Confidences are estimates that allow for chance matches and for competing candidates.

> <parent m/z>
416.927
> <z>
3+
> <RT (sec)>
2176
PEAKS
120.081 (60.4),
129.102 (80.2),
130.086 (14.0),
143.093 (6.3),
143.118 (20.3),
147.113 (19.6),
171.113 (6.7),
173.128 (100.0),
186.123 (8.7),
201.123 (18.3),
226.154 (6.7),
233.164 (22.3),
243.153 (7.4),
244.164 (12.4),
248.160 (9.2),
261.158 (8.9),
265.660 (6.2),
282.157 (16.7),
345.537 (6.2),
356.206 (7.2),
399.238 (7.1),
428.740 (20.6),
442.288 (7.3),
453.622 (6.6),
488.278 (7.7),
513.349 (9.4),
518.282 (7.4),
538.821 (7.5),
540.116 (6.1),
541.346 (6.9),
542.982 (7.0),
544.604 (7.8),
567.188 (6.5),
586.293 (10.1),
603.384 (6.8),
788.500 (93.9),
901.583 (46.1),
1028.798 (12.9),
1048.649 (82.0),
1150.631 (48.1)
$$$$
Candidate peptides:
#1 SLFLGKNKITK (prob. 99%)
Mods: none; Calculated monoisotopic mass: 1247.7602 Da; Cleavages seen: 6 of 10; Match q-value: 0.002; Order taken from the database: S1-L2, G5-K6, N7-I9
Annotated peaks: [(147.113, "y1"), (248.160, "y2"), (603.384, "y5"), (788.500, "y7"), (901.583, "y8"), (1048.649, "y9"), (201.123, "b2"), (129.102, "y1-18"), (130.086, "y1-17"), (442.288, "y8-18^2"), (173.128, "a2"), (143.118, "internal LG-28"), (171.113, "internal LG"), (186.123, "internal GK"), (233.164, "internal LF-28"), (261.158, "internal LF"), (120.081, "F immonium")]

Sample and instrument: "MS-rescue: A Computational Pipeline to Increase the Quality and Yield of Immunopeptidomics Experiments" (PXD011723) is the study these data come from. Organism(s): Homo sapiens. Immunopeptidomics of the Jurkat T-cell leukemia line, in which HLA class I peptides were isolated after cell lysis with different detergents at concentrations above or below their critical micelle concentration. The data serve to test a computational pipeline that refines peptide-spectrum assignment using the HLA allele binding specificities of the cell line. Sample details: strain: Jurkat; material: cells; health: T-cell acute lymphoblastic leukemia; treatment: lysis with sodium deoxycholate; dose: 0.25% (w/v); extract: HLA class I immunoprecipitation (W6/32); fraction: pooled odd fractions. These are peptides measured without any protease digest. Data acquired on Orbitrap Fusion Lumos.